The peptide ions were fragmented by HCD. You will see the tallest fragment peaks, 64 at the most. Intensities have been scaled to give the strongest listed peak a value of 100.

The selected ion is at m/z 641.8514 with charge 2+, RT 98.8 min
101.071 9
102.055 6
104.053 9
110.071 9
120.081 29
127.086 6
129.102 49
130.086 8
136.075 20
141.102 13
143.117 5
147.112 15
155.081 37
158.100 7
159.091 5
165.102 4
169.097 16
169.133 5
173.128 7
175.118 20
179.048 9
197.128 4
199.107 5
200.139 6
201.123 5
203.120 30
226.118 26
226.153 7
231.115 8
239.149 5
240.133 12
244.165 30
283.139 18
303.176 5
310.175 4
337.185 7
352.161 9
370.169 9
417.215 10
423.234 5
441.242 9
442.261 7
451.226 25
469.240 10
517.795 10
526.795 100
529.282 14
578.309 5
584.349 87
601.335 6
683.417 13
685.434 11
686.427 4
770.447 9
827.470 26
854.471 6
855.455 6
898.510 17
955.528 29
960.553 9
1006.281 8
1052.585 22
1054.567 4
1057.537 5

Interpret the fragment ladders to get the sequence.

Precursor neutral mass is 1281.688 Da (m/z 641.8514, charge state 2+).

y series, reading in from the C-terminus, initial value water plus a proton (19.018):
y1 175.118: +156.100 = R
y2 303.176: +128.058 = Q
y? 584.349: +281.173 = an unassigned stretch
y? 683.417: +99.068 = V
y? 770.447: +87.030 = S
y? 827.470: +57.023 = G
y? 898.510: +71.040 = A
y? 955.528: +57.018 = G
y? 1052.585: +97.057 = P
Step from the final y ion to the whole peptide (MH+): 230.11 = maybe M + V; order not shown

From these steps alone: [230.11]PGAGSV[281.173]QR.

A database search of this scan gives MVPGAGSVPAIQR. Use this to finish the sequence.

MV weighs 230.109, for the gap of 230.11.
PAI weighs 281.174, for the gap of 281.173.
Whole peptide: calculated 1281.686 Da, measured 1281.688.

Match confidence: very high
Assigned peaks: [(101.07, "Imm-Q"), (104.05, "Imm-M"), (127.09, "internal PG-CO"), (141.10, "internal PA-CO"), (155.08, "internal PG"), (169.10, "internal PA"), (169.13, "internal VP-CO"), (175.12, "y1"), (197.13, "internal VP"), (203.12, "a2"), (226.12, "internal PGA"), (231.12, "b2"), (283.14, "internal PGAG"), (303.18, "y2"), (370.17, "internal PGAGS"), (441.24, "y9-NH3++"), (469.24, "internal PGAGSV"), (526.80, "y11++"), (584.35, "y5"), (683.42, "y6"), (770.45, "y7"), (827.47, "y8"), (898.51, "y9"), (955.53, "y10"), (1052.59, "y11")]